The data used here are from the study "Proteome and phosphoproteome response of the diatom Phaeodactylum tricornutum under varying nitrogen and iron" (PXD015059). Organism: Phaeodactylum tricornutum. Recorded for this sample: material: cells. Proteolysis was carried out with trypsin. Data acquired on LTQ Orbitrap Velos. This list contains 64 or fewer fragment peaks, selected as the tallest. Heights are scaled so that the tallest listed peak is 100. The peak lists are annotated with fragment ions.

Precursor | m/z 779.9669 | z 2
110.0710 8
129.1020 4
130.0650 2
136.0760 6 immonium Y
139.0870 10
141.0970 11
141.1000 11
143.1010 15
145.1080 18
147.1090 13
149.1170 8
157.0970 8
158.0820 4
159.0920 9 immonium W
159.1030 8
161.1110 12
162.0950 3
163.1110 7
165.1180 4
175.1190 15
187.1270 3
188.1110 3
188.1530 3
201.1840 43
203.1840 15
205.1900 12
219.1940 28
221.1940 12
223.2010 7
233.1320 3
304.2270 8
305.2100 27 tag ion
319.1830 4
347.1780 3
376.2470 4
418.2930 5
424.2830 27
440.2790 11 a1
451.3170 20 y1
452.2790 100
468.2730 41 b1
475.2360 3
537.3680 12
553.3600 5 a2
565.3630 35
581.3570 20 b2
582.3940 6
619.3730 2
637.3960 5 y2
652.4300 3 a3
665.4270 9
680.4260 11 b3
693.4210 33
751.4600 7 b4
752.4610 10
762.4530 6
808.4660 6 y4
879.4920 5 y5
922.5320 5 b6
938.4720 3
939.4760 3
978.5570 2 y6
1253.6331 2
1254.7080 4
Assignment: [iTRAQ8plex]-YLVAGNWK[iTRAQ8plex] (prob. 99%)
Modifications: an iTRAQ 8-plex tag on the N-terminus and an iTRAQ 8-plex tag on K8 | Bonds covered: 6 of 7 | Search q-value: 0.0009 | Organism: Phaeodactylum tricornutum